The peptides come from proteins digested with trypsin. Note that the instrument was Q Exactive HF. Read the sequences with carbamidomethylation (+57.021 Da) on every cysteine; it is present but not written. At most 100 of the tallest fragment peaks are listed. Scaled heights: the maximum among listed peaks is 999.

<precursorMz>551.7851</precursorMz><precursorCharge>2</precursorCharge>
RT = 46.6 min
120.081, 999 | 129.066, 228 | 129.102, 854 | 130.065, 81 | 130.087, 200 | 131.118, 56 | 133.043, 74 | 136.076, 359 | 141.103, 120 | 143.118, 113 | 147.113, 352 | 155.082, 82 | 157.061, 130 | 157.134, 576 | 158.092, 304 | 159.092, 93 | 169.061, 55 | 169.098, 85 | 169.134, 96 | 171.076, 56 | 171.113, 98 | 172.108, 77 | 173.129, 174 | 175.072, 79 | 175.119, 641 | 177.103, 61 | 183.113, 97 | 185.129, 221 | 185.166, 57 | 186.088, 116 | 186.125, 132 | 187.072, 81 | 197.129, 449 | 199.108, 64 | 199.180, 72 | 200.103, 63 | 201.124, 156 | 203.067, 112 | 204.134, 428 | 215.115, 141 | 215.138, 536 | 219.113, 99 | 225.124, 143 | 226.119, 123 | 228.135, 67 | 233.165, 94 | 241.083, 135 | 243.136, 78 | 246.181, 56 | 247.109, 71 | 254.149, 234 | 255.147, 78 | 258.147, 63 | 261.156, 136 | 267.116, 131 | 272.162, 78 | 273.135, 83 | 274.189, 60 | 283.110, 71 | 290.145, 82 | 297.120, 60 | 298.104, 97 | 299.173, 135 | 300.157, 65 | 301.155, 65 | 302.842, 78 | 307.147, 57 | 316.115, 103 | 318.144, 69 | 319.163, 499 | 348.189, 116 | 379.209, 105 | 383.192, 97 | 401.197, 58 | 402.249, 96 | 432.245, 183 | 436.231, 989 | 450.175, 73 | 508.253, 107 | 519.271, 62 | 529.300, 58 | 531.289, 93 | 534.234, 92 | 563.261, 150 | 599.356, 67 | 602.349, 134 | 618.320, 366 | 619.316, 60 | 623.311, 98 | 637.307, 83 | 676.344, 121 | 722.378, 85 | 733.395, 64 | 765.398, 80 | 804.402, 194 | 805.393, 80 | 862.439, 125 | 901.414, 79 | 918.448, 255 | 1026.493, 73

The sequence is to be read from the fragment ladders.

The precursor is at m/z 551.7851, its charge is 2+, and its neutral mass is 1101.556 Da.

y ladder from the C-terminus, baseline water + proton = 19.018:
y1 175.119: +156.101 = R
y2 274.189: +99.070 = V
y3 402.249: +128.060 = Q
y4 531.289: +129.040 = E
y5 618.320: +87.031 = S
y6 804.402: +186.082 = W
y7 918.448: +114.046 = N
End of the y ladder to MH+: 184.11 = tentatively A + L/I, order unknown

The b ions, taken from the N-terminus, build up from a proton (1.007):
b2 185.129: +184.122 = tentatively A + L/I, order unknown
b3 299.173: +114.044 = N

Partial sequence: {184.122}NWSEQVR.

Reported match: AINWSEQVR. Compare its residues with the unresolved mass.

The gap of 184.122 is AI, calculated 184.121.
Total: 1101.557 Da calculated, 1101.556 Da from the precursor.

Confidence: 99%
What each peak is: 175.119 is y1 | 157.134 is a2 | 618.320 is y5 | 158.092 is y1-NH3 | 918.448 is y7 | 185.129 is b2 | 804.402 is y6 | 299.173 is b3 | 402.249 is y3 | 159.092 is immonium W | 531.289 is y4 | 901.414 is y7-NH3 | 301.155 is y5-NH3++ | 274.189 is y2